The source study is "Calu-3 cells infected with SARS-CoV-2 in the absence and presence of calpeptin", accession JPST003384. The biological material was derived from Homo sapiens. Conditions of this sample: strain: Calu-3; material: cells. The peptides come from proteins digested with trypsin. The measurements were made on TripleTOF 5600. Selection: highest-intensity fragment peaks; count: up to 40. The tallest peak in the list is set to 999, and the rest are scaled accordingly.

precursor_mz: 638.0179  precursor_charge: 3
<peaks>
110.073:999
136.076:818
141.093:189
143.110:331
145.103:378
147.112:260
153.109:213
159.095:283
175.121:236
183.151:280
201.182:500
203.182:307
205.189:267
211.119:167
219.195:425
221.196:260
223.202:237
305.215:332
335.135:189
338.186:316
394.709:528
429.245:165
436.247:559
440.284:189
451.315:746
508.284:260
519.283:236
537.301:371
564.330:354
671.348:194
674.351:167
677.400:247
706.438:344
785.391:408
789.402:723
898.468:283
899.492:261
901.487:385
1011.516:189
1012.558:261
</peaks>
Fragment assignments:
- y1 +R, 175.121
- y2 +Y, 338.186
- y4 +GL, 508.284
- y5 +Y, 671.348
- y6 +N, 785.391
- y7 +L, 898.468
- b1 +[iTRAQ8plex]-M, 436.247
- b2 +T, 537.301
- b3 +H, 674.351
- b4^2 +N, 394.709
- b5 +L, 901.487
- b7^2 +LL, 564.330
- b2-18, 519.283
- int(NYG), 335.135
- Imm-H, 110.073
- Imm-Y, 136.076
What it could be:
* [iTRAQ8plex]-MTHNLLLNYGLYR (confidence 99%)
Calculated mass: 1911.0343 Da; Matched intensity: 45%; Bonds covered: 11 of 12; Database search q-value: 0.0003; Neutral mass: 1911.032 Da; Stretches of unproven order: G10-L11